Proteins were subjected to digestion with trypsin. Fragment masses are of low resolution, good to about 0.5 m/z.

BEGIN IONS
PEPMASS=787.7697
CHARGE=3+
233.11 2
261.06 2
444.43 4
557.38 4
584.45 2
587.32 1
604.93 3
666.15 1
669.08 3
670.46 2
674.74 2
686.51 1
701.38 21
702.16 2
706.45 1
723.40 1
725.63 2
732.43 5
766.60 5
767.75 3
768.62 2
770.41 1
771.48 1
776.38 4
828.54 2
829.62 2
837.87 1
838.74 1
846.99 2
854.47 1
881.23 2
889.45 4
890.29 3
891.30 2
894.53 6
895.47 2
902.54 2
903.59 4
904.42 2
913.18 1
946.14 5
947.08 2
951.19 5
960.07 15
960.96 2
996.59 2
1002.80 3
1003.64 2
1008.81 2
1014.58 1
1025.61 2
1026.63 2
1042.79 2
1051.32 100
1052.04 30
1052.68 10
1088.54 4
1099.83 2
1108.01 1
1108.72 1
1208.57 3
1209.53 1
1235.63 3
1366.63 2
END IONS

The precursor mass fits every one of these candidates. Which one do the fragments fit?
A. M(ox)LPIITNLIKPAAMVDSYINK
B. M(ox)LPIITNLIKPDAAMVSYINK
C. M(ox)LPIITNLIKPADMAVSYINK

The peptide is M(ox)LPIITNLIKPDAAMVSYINK (B).

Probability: 99%
Assigned peaks:
y11: 1208.57
y11(2+): 604.93
y16(2+): 889.45
y17(2+): 946.14
y18(2+): 1002.80
y19(3+): 701.38
b5: 584.45
b9: 1025.61
b8-H2O: 894.53
a2: 233.11
y19(2+) or b19(2+): 1051.32
y11 isotope: 1209.53